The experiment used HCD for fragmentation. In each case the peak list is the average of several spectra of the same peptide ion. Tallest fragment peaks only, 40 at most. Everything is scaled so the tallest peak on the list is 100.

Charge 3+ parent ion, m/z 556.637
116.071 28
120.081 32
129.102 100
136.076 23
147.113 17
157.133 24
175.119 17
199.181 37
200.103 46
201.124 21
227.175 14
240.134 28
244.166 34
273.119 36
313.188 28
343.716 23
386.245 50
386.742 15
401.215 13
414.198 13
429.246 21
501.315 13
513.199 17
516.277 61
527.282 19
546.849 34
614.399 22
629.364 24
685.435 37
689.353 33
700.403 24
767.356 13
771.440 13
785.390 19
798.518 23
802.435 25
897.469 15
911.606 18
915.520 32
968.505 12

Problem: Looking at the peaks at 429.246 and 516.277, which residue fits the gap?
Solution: Gap: 87.031 | Match: serine (S) | Residue mass: 87.032

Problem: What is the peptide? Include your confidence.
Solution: LLDNAAADLAAISGQKP
Probability: 0.99

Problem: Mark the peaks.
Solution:
516.277 → y5+
199.181 → a2+
273.119 → SGQ internal
244.166 → y2+
116.071 → y1+
629.364 → y6+
700.403 → y7+
429.246 → y4+
527.282 → b5+
897.469 → b9+
227.175 → b2+
414.198 → LDNA internal
401.215 → SGQK internal
767.356 → b8-NH3+
771.440 → y8+
968.505 → b10+

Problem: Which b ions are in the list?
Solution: b2, b5, b9 and b10.